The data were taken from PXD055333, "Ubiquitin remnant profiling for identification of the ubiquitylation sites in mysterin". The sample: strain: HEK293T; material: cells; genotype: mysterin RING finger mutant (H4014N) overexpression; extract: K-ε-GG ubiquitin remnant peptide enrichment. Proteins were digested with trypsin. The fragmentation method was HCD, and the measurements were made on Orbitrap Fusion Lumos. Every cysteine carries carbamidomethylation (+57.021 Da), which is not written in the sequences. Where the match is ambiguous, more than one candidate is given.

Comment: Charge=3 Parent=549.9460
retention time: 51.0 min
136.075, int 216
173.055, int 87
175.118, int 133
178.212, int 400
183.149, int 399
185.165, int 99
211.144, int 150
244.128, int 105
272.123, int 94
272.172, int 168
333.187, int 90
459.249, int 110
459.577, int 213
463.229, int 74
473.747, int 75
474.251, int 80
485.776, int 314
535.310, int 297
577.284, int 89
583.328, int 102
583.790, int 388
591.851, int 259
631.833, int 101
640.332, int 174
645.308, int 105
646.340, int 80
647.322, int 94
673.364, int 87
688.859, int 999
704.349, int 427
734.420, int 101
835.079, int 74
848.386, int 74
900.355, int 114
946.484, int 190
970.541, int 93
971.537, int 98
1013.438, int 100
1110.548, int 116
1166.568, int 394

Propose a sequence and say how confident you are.
DGVPIGYK(gg)GSTFHR (confidence 99%)

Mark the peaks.
136.075 -> imm. Y, 173.055 -> b2, 175.118 -> y1, 183.149 -> int(PI-CO), 211.144 -> int(PI), 244.128 -> a3, 272.123 -> b3, 459.249 -> y3, 459.577 -> y11+++, 463.229 -> int(GYK(gg)), 473.747 -> y7++, 474.251 -> y7++ 13C, 583.790 -> y9++, 640.332 -> y10++, 647.322 -> y5, 673.364 -> int(PIGYK(gg)), 688.859 -> y11++, 704.349 -> y6, 946.484 -> y7, 1166.568 -> y9